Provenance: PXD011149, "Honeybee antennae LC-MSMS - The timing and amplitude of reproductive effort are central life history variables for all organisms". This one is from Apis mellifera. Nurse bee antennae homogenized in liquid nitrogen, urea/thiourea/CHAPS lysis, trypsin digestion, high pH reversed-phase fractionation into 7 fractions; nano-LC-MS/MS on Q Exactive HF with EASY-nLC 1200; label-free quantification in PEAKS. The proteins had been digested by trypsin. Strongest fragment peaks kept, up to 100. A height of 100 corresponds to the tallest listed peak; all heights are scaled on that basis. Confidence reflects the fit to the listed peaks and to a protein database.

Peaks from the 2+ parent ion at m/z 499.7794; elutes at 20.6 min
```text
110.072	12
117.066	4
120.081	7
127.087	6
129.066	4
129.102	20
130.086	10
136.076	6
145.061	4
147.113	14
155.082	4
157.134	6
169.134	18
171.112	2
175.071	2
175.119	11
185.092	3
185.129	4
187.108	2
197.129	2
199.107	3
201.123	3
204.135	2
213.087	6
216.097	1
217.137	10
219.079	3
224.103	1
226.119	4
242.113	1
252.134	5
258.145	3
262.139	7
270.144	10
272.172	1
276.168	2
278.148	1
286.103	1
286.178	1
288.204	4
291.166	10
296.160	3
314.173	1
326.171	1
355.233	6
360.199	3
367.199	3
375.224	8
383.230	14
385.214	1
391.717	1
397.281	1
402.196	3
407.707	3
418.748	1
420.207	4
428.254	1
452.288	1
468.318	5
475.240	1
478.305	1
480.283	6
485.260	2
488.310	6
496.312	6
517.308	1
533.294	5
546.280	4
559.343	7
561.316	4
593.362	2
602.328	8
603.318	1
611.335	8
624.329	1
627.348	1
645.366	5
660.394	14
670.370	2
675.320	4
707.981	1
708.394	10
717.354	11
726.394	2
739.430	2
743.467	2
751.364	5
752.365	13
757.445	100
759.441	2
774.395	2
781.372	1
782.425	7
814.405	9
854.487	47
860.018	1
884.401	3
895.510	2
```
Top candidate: SGPPTALLDK - near certain
Molecular formula: C44H75N11O15 | Monoisotopic mass: 997.5444 Da | Precursor error: -0.2 ppm | Explained intensity: 52% | Bond coverage: 8 of 9 | Protein: transketolase (550804, A0A7M7R943) | Precursor neutral mass: 997.544 Da
Interpreted peaks:
- 757.445: y_7
- 854.487: y_8
- 129.102: y_1-H2O
- 147.113: y_1
- 660.394: y_6
- 383.230: internal-PTAL
- 130.086: y_1-NH3
- 270.144: internal-PTA
- 375.224: y_3
- 611.335: internal-PTALLD
- 262.139: y_2
- 559.343: y_5
- 488.310: y_4
- 480.283: internal-PPTAL
- 496.312: internal-PTALL
- 252.134: internal-GPP
- 145.061: b_2
- 117.066: a_2
- 367.199: internal-PPTA
- 296.160: internal-PPT
- 739.430: y_7-H2O
- 593.362: internal-PPTALL
- 224.103: b_3-H2O
- 242.113: b_3
- 286.178: internal-TAL
- 278.148: internal-PPT-H2O
- 624.329: b_7
- 418.748: y_8-H2O++
Probable second peptide in the scan: ALPDIEQGR [z=2] - y_1 175.119, b_2 185.129, y_3 360.199, y_5 602.328, y_6 717.354, y_7 814.405